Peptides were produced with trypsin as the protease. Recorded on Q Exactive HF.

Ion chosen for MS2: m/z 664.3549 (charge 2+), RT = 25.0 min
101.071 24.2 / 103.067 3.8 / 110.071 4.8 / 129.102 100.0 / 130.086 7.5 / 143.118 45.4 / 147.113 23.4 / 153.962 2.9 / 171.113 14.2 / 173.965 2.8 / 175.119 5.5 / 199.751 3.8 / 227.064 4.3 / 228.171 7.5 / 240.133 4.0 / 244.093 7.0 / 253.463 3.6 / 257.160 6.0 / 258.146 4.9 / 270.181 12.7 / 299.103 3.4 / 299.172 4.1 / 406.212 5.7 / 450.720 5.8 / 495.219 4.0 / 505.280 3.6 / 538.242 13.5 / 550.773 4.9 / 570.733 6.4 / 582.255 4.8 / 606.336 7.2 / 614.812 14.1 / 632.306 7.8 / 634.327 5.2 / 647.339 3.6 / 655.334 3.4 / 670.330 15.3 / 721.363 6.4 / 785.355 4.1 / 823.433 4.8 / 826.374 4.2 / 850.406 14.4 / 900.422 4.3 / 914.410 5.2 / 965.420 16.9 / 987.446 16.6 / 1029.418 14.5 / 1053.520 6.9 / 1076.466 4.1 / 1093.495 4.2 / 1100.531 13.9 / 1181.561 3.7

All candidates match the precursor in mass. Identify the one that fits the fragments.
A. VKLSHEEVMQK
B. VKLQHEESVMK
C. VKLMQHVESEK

A

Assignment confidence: 99%
Annotation: y1 = 147.113; y3 = 406.212; y4 = 505.280; y5 = 634.327; y7 = 900.422; y7(2+) = 450.720; y8 = 987.446; y9 = 1100.531; y9(2+) = 550.773; y10(2+) = 614.812; b2 = 228.171; b7 = 823.433; b9 = 1053.520; y1-H2O = 129.102; y1-NH3 = 130.086; y2-H2O = 257.160; y2-NH3 = 258.146; int HEEV = 495.219; imm(Q) = 101.071; imm(H) = 110.071